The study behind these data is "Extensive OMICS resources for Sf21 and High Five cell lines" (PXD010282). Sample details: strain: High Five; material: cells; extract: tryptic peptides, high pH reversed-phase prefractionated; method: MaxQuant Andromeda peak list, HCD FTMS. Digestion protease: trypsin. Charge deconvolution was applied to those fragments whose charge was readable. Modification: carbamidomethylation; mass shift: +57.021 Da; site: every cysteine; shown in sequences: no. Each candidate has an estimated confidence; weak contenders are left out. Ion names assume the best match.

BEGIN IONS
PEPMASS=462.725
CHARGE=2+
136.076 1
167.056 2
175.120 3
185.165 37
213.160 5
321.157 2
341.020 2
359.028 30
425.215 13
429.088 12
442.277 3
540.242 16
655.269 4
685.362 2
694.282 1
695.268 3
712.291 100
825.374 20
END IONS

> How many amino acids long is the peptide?
8 amino acid residues.

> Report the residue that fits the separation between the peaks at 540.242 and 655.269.
Subtraction gives 115.027, which matches the residue mass of aspartate (D) (115.027).

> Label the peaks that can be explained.
712.291 = y6; 185.165 = a2; 825.374 = y7; 540.242 = y4; 425.215 = y3; 213.160 = b2; 655.269 = y5; 175.120 = y1; 695.268 = y6-NH3; 321.157 = y2-NH3; 694.282 = y6-H2O; 136.076 = immonium Y

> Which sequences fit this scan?
VIGDDSYR
Posterior probability: 99%

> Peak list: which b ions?
b2.

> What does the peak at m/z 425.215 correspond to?
m/z 425.215 is assigned as y3, that is, the last 3 residues (SYR), charge 1+.